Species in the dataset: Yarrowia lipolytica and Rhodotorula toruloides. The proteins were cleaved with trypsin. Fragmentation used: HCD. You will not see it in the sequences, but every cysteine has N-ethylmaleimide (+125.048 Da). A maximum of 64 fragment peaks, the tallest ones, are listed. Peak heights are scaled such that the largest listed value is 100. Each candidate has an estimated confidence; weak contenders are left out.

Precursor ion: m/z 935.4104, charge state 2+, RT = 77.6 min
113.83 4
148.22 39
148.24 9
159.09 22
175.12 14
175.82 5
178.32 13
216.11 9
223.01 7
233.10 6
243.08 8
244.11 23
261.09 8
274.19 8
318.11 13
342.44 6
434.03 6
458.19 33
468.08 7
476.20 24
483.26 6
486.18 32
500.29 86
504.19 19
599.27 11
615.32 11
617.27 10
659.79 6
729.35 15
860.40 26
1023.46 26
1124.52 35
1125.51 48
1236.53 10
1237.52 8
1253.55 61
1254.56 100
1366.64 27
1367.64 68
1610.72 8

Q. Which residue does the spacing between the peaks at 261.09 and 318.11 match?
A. Observed difference: 57.02. Matching residue: glycine (G). Residue mass: 57.02.

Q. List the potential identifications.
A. EMGWIETYMNDPEVR 99%

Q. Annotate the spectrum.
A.
| m/z | ion |
|---|---|
| 500.29 | y4 |
| 1253.55 | y10 |
| 1125.51 | y9 iso1 |
| 1124.52 | y9 |
| 486.18 | b4-H2O |
| 1366.64 | y11 |
| 860.40 | y7 |
| 1023.46 | y8 |
| 476.20 | a4 |
| 244.11 | int. GW |
| 159.09 | W immonium |
| 504.19 | b4 |
| 729.35 | y6 |
| 175.12 | y1 |
| 318.11 | b3 |
| 615.32 | y5 |
| 599.27 | b5-H2O |
| 1236.53 | y10-NH3 |
| 617.27 | b5 |
| 216.11 | int. GW-CO |
| 274.19 | y2 |
| 261.09 | b2 |
| 1237.52 | b10-H2O |
| 243.08 | b2-H2O |
| 233.10 | a2 |
| 483.26 | y4-NH3 |

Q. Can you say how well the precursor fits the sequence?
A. The m/z calculates to 935.4109, so the error is -0.6 ppm.